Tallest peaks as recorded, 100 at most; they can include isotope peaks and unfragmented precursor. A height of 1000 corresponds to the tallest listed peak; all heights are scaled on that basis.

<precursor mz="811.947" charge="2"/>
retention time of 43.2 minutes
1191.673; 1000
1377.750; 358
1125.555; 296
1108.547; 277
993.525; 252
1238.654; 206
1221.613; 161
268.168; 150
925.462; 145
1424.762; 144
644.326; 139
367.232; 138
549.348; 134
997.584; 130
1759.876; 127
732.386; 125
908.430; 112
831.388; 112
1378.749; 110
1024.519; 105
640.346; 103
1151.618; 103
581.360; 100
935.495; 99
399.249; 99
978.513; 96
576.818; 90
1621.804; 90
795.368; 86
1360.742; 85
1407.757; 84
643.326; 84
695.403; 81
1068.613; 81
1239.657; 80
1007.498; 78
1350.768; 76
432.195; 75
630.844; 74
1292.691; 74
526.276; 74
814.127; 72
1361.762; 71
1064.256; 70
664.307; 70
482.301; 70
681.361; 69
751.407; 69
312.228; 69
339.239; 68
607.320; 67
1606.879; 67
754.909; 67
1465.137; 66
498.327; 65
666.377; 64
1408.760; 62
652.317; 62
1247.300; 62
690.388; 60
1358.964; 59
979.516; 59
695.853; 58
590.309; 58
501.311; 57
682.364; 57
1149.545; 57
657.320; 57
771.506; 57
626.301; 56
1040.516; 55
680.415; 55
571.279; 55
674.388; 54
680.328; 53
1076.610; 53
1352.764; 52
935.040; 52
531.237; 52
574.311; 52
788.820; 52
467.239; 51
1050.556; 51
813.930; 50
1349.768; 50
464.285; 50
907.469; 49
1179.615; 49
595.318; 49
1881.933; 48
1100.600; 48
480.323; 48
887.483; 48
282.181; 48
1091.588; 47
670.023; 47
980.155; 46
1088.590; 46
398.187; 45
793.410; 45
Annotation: 925.46 = y7, 1024.52 = y8, 1125.56 = y9, 1238.65 = y10, 1424.76 = y12, 498.33 = b5, 1191.67 = b11, 1377.75 = b12, 908.43 = y7-NH3, 1007.50 = y8-NH3, 1108.55 = y9-NH3, 1221.61 = y10-NH3, 268.17 = b3-H2O, 367.23 = b4-H2O, 480.32 = b5-H2O, 581.36 = b6-H2O, 1360.74 = b12-NH3, 1239.66 = y10 M+1, 1378.75 = b12 M+1
Putative peptide: VVSVLTVLHQDWLN (confidence 99%)
PTMs: none | Chemical formula: C75H119N19O21 | Calculated mass: 1621.8828 Da | Bond coverage: 7 of 13 | Peptide ends: one end was not made by the enzyme | Residues whose order the peaks leave open: S3-V4, L8-D11, L13-N14

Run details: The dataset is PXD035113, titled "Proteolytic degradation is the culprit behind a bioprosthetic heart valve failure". The sample material stems from Homo sapiens. The enzyme used for digestion was trypsin. Instrument = maXis.